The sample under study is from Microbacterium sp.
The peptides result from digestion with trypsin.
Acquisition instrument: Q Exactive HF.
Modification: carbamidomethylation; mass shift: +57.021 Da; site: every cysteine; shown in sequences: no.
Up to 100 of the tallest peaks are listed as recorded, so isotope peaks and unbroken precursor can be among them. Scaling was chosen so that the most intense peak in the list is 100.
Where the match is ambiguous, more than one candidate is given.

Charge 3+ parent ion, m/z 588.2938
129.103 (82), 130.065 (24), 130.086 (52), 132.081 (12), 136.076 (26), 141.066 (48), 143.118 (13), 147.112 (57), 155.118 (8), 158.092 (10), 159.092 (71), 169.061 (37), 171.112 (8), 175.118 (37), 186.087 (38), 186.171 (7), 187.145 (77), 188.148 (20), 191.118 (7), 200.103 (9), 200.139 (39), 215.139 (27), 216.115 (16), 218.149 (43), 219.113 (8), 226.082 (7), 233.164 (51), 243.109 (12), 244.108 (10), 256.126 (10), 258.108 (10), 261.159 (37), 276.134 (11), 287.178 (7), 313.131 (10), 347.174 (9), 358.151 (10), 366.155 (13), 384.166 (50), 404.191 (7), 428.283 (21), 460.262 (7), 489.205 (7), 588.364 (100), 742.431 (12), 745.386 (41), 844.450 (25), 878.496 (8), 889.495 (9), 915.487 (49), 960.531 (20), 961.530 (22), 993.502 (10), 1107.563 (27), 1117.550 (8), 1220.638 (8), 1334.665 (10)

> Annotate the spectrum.
y1 +K 147.112
y2 +A 218.149
y4 +PL 428.283
y7 +MRY 878.496
y8 +D 993.502
y9 +N 1107.563
y10 +L 1220.638
y11 +N 1334.665
b2 +AN 186.087
b3 +G 243.109
y1-H2O 129.103
y1-NH3 130.086
y2-H2O 200.139
b2-NH3 169.061
b3-NH3 226.082
a2 158.092
int. NGW 358.151
imm. Y 136.076
imm. W 159.092

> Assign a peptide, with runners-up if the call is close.
- ANGWNLNDMRYPLAK	99%

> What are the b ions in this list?
b2 and b3.